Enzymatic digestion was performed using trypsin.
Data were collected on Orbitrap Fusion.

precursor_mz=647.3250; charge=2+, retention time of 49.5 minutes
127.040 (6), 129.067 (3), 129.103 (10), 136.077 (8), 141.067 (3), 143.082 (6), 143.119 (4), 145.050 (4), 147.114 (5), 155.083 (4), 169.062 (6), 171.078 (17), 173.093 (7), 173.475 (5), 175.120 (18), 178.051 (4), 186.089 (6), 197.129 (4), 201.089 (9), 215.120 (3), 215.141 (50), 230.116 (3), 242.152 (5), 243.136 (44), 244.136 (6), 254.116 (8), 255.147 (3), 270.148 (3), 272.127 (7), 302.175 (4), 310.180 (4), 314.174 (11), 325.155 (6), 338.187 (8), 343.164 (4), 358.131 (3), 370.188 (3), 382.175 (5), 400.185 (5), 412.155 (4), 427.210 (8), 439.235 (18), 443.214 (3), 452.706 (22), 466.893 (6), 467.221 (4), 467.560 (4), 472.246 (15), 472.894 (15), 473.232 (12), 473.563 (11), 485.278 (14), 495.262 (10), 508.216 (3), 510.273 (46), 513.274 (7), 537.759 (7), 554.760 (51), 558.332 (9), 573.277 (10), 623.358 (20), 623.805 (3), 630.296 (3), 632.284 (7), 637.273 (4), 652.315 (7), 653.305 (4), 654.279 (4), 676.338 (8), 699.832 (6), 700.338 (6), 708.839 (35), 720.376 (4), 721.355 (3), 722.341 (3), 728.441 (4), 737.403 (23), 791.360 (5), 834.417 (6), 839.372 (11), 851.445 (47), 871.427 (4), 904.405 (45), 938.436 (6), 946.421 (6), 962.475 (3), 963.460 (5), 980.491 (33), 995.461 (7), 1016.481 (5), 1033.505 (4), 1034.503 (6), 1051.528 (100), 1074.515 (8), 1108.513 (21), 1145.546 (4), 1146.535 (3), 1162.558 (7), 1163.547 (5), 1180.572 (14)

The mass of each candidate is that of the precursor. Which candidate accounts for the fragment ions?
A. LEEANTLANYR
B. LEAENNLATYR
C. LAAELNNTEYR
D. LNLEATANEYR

B - LEAENNLATYR. b and y ions matched in the spectrum: 8 for A, 13 for B, 4 for C and 5 for D.

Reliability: 99%
Ion assignments:
ion	m/z
Imm-Y	136.077
int AT-H2O	155.083
int AT	173.093
y1	175.120
int EA	201.089
a2	215.141
b2	243.136
b3	314.174
y2	338.187
y3	439.235
b4	443.214
y4	510.273
y5	623.358
b6-NH3	654.279
y6-NH3	720.376
y6	737.403
y7-NH3	834.417
y7	851.445
y8-H2O	962.475
y8-NH3	963.460
y8	980.491
y9-NH3	1034.503
y9	1051.528
y10-H2O	1162.558
y10-NH3	1163.547
y10	1180.572